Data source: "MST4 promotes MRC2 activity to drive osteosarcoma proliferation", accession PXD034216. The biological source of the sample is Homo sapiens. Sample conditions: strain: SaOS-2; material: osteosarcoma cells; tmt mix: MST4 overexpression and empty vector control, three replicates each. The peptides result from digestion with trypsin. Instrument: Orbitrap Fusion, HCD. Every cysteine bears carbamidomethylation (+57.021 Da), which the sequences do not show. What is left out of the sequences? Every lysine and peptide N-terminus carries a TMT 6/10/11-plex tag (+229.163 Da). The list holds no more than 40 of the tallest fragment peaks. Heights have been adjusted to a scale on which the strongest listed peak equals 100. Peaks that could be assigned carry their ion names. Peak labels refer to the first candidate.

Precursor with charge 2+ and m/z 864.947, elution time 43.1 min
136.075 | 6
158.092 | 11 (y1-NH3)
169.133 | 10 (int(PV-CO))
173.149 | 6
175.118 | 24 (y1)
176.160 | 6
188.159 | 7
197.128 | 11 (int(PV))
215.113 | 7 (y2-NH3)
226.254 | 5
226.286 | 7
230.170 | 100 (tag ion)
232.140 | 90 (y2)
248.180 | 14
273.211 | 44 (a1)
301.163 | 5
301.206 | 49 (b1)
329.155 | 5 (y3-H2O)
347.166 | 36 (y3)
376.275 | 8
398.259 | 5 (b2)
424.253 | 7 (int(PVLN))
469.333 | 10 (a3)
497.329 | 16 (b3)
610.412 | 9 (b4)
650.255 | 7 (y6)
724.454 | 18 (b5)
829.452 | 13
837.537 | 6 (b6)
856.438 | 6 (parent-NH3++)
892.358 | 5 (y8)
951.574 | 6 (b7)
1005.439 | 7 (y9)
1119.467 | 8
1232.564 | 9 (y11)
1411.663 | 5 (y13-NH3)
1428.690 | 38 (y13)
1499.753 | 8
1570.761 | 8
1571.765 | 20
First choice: APVLNLNQGMDN[Deamidated]GR
Match probability: 99%
PTMs: deamidation on N12
Theoretical neutral mass: 1727.8828 Da
Backbone bonds with an ion: 11 of 13